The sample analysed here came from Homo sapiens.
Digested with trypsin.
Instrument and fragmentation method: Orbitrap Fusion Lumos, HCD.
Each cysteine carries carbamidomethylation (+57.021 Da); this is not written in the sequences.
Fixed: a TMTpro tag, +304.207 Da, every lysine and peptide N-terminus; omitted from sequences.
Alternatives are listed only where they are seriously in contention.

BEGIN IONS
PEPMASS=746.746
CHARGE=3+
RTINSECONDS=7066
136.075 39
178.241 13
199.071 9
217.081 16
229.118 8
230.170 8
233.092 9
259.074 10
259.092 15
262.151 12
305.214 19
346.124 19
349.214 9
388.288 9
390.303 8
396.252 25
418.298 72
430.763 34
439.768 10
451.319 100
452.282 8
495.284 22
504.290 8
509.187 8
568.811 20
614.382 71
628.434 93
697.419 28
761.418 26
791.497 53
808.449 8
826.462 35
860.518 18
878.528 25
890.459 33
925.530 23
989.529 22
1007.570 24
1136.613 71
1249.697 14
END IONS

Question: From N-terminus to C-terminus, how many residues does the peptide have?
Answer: 13 residues.

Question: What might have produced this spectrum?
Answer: LPIYSEEIVEM[+15.9949]YK
Probability correct: 0.99
Close rivals: -

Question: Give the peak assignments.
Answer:
immonium Y	136.075
int. SE-18	199.071
int. SE	217.081
int. VE	229.118
int. EE	259.092
intact tag	305.214
int. SEE	346.124
a1	390.303
b1	418.298
y1	451.319
int. YSEE	509.187
y2	614.382
b3	628.434
y3-64	697.419
y3	761.418
b4	791.497
y4-64	826.462
b5-18	860.518
b5	878.528
y4	890.459
y5-64	925.530
y5	989.529
b6	1007.570
b7	1136.613
b8	1249.697

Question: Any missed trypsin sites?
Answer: The peptide contains none.

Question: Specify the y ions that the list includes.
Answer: y1, y2, y3, y4 and y5.